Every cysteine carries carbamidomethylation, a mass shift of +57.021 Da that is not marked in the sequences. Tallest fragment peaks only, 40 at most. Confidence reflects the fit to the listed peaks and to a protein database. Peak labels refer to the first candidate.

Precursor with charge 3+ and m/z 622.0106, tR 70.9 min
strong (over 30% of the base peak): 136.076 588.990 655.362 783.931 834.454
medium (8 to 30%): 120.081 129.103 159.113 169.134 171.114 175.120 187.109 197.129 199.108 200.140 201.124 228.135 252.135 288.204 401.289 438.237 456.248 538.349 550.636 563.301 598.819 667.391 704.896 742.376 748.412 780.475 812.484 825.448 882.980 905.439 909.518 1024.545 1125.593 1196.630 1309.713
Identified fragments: 175.120 = y1 +R; 288.204 = y2 +I; 401.289 = y3 +I; 538.349 = y4 +H; 667.391 = y5 +E; 780.475 = y6 +I; 909.518 = y7 +E; 1024.545 = y8 +D; 1125.593 = y9 +T; 563.301 = y9 2+; 1196.630 = y10 +A; 598.819 = y10 2+; 1309.713 = y11 +L; 655.362 = y11 2+; 704.896 = y12 2+ +V; 748.412 = y13 2+ +S; 783.931 = y14 2+ +A; 834.454 = y15 2+ +T; 882.980 = y16 2+ +P; 588.990 = y16 3+; 197.129 = b2 +VP; 456.248 = b5 +TAS; 825.448 = y15-H2O 2+; 438.237 = b5-H2O; 169.134 = a2; 159.113 = SV-CO internal; 171.114 = PT-CO internal; 187.109 = SV internal; 199.108 = PT internal
Match: VPTASVLATDEIEHIIR - 99%
Chemical formula: C82H138N22O27; Calculated mass: 1863.0102 Da; Matched intensity: 78%; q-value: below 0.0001

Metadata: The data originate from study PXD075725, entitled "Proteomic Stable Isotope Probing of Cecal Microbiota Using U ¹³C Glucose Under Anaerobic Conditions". Conditions of this sample: organism: mouse cecal microbiota; treatment: 100% U-13C glucose labelling; medium: deoxygenated M9 medium with 0.3 g/L sodium thioglycolate; setting: anaerobic incubation. The proteins had been digested by trypsin. Mass spectrometer Orbitrap Fusion Lumos, fragmentation HCD.